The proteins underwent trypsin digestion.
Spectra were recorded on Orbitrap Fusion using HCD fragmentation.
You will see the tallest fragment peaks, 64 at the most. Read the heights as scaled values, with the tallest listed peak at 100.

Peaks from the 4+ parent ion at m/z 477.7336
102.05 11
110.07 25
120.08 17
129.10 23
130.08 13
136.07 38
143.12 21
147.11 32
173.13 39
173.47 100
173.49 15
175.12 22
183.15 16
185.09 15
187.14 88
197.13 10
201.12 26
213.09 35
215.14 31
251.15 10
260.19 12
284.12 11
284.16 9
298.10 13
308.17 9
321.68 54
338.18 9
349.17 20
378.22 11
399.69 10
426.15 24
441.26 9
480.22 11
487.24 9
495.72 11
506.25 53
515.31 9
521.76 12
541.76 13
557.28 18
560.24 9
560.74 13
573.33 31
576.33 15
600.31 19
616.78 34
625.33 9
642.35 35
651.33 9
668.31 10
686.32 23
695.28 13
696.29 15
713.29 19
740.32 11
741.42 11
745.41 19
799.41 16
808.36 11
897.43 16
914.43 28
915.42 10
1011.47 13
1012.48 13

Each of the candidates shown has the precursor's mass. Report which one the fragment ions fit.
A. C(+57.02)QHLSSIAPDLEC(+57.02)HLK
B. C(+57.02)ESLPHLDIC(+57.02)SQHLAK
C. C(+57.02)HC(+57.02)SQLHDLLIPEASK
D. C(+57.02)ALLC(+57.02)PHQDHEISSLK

Candidate A.

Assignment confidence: 0.99
Labelled peaks:
- 147.11: y1 +K
- 260.19: y2 +L
- 557.28: y4 +C(+57.02)H
- 686.32: y5 +E
- 799.41: y6 +L
- 914.43: y7 +D
- 1011.47: y8 +P
- 506.25: y8++
- 541.76: y9++ +A
- 426.15: b3 +C(+57.02)QH
- 713.29: b6 +LSS
- 129.10: y1-H2O
- 130.08: y1-NH3
- 668.31: y5-H2O
- 808.36: b7-H2O
- 284.12: internal-APD
- 338.18: internal-HLS
- 102.05: immonium E
- 110.07: immonium H
- 1012.48: y8 13C